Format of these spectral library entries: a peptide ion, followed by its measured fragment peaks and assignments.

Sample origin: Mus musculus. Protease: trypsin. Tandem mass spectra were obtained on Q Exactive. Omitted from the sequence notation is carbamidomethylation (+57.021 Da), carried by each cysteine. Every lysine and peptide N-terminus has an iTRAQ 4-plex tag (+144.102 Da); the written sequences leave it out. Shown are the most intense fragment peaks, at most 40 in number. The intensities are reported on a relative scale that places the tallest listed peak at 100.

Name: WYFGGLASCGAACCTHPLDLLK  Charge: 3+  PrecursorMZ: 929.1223
110.071[43] imm(H)
120.081[7] imm(F)
133.043[17] imm(C(cam))
136.076[9] imm(Y)
145.109[57] cleaved tag
183.149[10] int PL-CO
211.144[7] int PL
228.134[7] int GGL
235.119[8] int HP
262.118[13] int FGG
283.144[7]
289.097[14] int CGA
291.215[100] y1
303.193[11] a1
305.092[7] int SCG
322.154[8]
326.171[50] int PLD
330.193[8]
331.188[63] b1
360.133[7] int CGAA
376.129[6] int ASCG
404.299[54] y2
411.260[13]
439.255[20] int PLDL
470.246[9]
494.252[29] b2
517.383[57] y3
613.326[15] a3
632.410[30] y4
641.321[19] b3
698.343[14] b4
745.494[15] y5
755.364[57] b5
824.537[7] y6-H2O
840.453[14] a6
842.547[98] y6
868.448[36] b6
939.486[20] b7
961.595[8] y7-H2O
979.608[9] y7
Probability correct: 0.99